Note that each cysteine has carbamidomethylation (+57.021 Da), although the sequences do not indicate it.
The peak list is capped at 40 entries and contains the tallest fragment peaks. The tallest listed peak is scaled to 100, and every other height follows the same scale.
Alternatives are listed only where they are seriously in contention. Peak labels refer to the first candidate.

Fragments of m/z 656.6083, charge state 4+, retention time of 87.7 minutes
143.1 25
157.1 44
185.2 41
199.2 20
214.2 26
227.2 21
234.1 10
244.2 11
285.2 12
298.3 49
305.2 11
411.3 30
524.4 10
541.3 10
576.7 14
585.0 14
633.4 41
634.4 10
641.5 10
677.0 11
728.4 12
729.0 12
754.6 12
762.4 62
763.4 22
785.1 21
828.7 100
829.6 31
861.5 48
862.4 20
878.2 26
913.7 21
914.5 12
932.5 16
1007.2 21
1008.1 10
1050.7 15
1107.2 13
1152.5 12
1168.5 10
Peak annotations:
157.1: a2
185.2: b2
234.1: y2
298.3: b3
305.2: y3
411.3: b4
524.4: b5
633.4: y6
634.4: y6 13C
762.4: y7
763.4: y7 13C
861.5: y8
862.4: y8 13C
932.5: y9
1007.2: y19^2
1050.7: y20^2
1107.2: y21^2
Shortlist:
- AILLLSPQGAHSFINEAVETNLASK [0.90]
Modifications: none
Protein match: Glutamate receptor ionotropic, delta-1 (Grid1, Q61627)
Position in protein: 227-251
Stretches of unproven order: A1-I2, P7-E16, T20-L22, S24-K25

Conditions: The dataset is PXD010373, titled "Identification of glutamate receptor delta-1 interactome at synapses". organism=Mus musculus. Digestion enzyme: trypsin. The instrument in this experiment was Orbitrap Fusion Lumos; ions were fragmented by HCD. Fragment masses are of low resolution, good to about 0.5 m/z.